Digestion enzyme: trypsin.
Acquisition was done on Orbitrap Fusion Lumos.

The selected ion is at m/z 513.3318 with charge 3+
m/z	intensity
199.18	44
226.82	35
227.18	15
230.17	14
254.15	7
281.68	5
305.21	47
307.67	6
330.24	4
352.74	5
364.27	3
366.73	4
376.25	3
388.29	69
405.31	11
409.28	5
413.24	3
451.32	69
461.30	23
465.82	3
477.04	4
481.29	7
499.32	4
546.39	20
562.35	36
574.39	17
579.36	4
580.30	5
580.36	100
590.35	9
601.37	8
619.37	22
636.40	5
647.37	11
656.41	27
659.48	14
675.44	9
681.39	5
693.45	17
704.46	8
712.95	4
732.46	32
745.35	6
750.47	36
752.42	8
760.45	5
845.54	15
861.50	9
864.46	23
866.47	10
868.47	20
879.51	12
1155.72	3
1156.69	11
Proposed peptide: ILK[+304.2071]EGIEK[+304.2071] (firm, 99%)
Mods: a TMTpro tag on K3 and a TMTpro tag on K8; Calculated mass: 1536.9736 Da; Precursor error: -0.0 ppm; Explained intensity: 61%; Bond coverage: 7 of 7; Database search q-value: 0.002; Neutral mass: 1536.974 Da; Order not fixed by the main ion series: none
Fragment matches: 580.36 y2 | 451.32 y1 | 305.21 whole tag | 199.18 a2 | 562.35 y2-H2O | 750.47 y4 | 732.46 y4-H2O | 656.41 y6++ | 619.37 internal-K[+304.2071]EG | 546.39 internal-LK[+304.2071] | 693.45 y3 | 845.54 b5 | 227.18 b2 | 659.48 b3 | 879.51 y5 | 675.44 y3-H2O | 861.50 y5-H2O | 601.37 internal-K[+304.2071]EG-H2O | 281.68 y2-H2O++ | 366.73 y4-H2O++ | 712.95 y7++ | 330.24 b3++